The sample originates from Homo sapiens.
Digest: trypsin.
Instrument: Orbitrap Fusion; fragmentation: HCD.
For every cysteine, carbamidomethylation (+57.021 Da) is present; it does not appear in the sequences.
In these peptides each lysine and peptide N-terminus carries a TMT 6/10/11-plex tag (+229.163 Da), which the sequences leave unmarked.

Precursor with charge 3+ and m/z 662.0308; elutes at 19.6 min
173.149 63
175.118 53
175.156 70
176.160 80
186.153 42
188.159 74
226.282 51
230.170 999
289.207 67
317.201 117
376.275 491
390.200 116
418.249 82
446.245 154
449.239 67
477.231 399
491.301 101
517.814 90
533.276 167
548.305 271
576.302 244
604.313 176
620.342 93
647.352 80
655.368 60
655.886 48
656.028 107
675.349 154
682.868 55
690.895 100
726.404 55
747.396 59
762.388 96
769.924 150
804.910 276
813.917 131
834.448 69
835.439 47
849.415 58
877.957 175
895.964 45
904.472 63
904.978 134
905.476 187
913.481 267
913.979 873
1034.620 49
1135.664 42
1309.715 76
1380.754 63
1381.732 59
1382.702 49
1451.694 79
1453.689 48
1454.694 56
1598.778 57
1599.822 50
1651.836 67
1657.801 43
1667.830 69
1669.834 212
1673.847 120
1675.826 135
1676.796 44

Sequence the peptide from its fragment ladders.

With m/z 662.0308 and charge 3+, the precursor has a neutral mass of 1983.071 Da.

y-ion series, C-terminus onward, starting at 19.018 (water plus a proton):
y1 376.275: +357.257 = K(+229.16)
y2 491.301: +115.026 = D
y3 620.342: +129.041 = E
y5 1034.620: +414.278 = a gap that could be G + K(+229.16)
y6 1135.664: +101.044 = T
y8 1309.715: +174.051 = possibly S + S
y9 1380.754: +71.039 = A
Subtracting the last y ion from MH+: 603.32 = a gap (residues unknown)

Starting from a proton (1.007), the b series reads from the N-terminus:
b1 317.201: +316.194 = S with the terminal +229.16
b2 446.245: +129.044 = E
b3 533.276: +87.031 = S
b4 604.313: +71.037 = A
b5 675.349: +71.036 = A
b6 762.388: +87.039 = S
b7 849.415: +87.027 = S

That gives SESAASST[414.278]EDK; these steps do not settle the rest.

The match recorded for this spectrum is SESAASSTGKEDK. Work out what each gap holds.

- GK[TMT6plex]: calculated 414.279, observed 414.278
The peptide's calculated mass is 1983.073 Da.

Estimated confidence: almost certain
Marked peaks: y_1 = 376.28, y_2 = 491.30, y_3 = 620.34, y_5 = 1034.62, y_5^2 = 517.81, y_6 = 1135.66, y_8 = 1309.72, y_8^2 = 655.37, y_9 = 1380.75, y_9^2 = 690.90, y_10^2 = 726.40, y_11^2 = 769.92, y_12^2 = 834.45, b_1 = 317.20, b_2 = 446.25, b_3 = 533.28, b_4 = 604.31, b_5 = 675.35, b_6 = 762.39, b_7 = 849.42, b_10^2 = 682.87, b_11^2 = 747.40, b_12^2 = 804.91, a_1 = 289.21, a_2 = 418.25, a_5 = 647.35, precursor-18^3 = 656.03, tag ion = 230.17